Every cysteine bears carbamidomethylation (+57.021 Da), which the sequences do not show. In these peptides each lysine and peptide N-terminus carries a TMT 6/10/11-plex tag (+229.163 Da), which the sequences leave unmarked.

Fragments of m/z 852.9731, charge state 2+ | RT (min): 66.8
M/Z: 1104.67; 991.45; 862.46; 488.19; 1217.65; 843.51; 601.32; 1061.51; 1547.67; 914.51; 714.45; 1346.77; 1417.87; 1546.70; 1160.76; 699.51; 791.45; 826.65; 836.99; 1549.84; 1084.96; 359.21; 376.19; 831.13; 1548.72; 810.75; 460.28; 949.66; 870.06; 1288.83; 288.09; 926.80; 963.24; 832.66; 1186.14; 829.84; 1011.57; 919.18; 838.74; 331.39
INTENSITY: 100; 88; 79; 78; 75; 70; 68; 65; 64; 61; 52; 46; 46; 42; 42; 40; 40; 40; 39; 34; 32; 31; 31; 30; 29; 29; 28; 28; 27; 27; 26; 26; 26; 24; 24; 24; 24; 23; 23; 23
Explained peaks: y(2) = 288.09; y(6) = 791.45; y(7) = 862.46; y(8) = 991.45; y(9) = 1104.67; y(10) = 1217.65; y(11) = 1346.77; b(1) = 359.21; b(2) = 488.19; b(3) = 601.32; b(4) = 714.45; b(5) = 843.51; b(6) = 914.51; b(7) = 1061.51; b(8) = 1160.76; b(9) = 1288.83; b(10) = 1417.87; a(2) = 460.28
Peptide candidates:
- EEIIEAFVQELR (very strong, 99%)
PTMs: only the fixed ones
Precursor mass error: +1.1 ppm
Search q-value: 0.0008
Protein match: Vasodilator-stimulated phosphoprotein (VASP, P50552)
Organism: Homo sapiens
Stretches of unproven order: L11-R12

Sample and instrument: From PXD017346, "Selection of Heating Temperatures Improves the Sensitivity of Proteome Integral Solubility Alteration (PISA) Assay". The sample was prepared from Homo sapiens. Lysates reduced (TCEP), alkylated (iodoacetamide), SP3 on-bead Lys-C/trypsin digestion, TMT labelling, pooling, high-pH reversed-phase fractionation into 24 fractions; LC-MS/MS with FAIMS on Orbitrap Fusion. The sample: material: cell line lysate. enzyme=trypsin. The measurements used Orbitrap Fusion as the mass spectrometer and CID for fragmentation. Fragment masses are of low resolution, good to about 0.5 m/z.